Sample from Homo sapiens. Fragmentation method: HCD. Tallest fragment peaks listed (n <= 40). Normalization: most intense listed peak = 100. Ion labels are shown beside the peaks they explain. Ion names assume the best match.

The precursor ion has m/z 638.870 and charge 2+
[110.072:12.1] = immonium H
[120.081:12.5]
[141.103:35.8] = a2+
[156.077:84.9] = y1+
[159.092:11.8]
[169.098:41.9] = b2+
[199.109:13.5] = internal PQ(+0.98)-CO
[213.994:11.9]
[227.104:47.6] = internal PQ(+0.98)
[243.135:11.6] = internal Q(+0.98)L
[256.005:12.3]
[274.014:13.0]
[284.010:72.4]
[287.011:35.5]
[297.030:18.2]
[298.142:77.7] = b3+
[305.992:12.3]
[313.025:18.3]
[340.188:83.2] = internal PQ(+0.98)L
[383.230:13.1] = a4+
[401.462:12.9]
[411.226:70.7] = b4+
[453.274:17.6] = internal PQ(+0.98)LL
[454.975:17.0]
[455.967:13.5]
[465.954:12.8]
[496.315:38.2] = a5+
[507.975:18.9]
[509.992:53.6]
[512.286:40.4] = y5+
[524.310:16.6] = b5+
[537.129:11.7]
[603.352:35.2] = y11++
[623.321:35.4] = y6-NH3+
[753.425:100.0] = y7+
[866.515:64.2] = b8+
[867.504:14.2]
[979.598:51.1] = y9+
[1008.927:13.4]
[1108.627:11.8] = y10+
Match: APQ(+0.98)LLLQTALAH
Estimated confidence: 99%
Not ruled out: none in contention
Chemical formula: C58H97N15O17
Calculated mass: 1275.7187 Da
Intensity explained: 70%
Source protein: Autophagy-related protein 9B (ATG9B, Q674R7)
Position in protein: 585-596
Organism: Homo sapiens
Precursor neutral mass: 1275.725 Da
Order taken from the database: L6-Q7, A9-A11